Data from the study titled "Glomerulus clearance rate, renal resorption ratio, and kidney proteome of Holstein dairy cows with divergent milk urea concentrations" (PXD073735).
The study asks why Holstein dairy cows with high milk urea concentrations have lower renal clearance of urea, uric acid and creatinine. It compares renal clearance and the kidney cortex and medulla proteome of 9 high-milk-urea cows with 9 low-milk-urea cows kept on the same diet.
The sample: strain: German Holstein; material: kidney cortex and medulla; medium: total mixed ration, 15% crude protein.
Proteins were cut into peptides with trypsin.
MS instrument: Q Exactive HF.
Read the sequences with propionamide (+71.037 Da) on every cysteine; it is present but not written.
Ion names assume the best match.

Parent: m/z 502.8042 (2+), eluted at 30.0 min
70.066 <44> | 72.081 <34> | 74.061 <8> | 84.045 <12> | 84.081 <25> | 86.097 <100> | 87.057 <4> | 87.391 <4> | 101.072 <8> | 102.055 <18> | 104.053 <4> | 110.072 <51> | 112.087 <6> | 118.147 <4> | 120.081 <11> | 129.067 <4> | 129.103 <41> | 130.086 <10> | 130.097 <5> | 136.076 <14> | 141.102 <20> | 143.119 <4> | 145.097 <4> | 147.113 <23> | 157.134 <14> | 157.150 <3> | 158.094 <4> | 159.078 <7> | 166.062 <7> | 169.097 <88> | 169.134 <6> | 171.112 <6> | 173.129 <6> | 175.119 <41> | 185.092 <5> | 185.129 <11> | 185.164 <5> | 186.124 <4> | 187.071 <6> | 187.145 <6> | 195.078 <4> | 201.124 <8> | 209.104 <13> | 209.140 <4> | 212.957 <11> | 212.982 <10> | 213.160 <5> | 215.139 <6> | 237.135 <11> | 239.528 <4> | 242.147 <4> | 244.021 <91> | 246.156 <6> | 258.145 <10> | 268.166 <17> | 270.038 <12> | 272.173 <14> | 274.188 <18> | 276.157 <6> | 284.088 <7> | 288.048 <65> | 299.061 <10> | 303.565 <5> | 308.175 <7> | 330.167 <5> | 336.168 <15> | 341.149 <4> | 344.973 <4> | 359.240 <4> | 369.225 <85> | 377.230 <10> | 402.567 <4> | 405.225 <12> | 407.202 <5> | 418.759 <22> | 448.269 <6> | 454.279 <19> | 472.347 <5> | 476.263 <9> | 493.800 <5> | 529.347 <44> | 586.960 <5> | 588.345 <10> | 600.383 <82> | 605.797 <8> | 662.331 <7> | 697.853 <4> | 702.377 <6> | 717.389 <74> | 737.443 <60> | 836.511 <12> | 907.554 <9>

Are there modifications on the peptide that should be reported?
No, there is none to report.

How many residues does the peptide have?
Number of residues: 10.

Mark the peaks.
y1 +R at 175.119 | y2 +A at 246.156 | y3 +L at 359.240 | y5 +GI at 529.347 | y6 +A at 600.383 | y7 +H at 737.443 | y7^2+ at 369.225 | y8 +V at 836.511 | y8^2+ at 418.759 | y9 +A at 907.554 | y9^2+ at 454.279 | b2 +PA at 169.097 | b3 +V at 268.166 | b4 +H at 405.225 | b5 +A at 476.263 | y1-17 at 158.094 | a2 at 141.102 | a4 at 377.230 | a5 at 448.269 | prec-18^2+ at 493.800 | int(AG-28) at 101.072 | int(AG) at 129.067 | int(AV-28) at 143.119 | int(LA-28) at 157.134 | int(AV) at 171.112 | int(LA) at 185.129 | int(HA) at 209.104 | int(VH-28) at 209.140 | int(VH) at 237.135 | int(AVH) at 308.175 | P immonium at 70.066 | V immonium at 72.081 | L/I immonium at 86.097 | H immonium at 110.072 | R-17 immonium at 112.087

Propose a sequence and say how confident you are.
PAVHAGILAR
ID confidence: very strong

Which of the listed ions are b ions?
b2, b3, b4 and b5.

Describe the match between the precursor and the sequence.
Compared with the calculated m/z (502.8036), the error amounts to +1.1 ppm.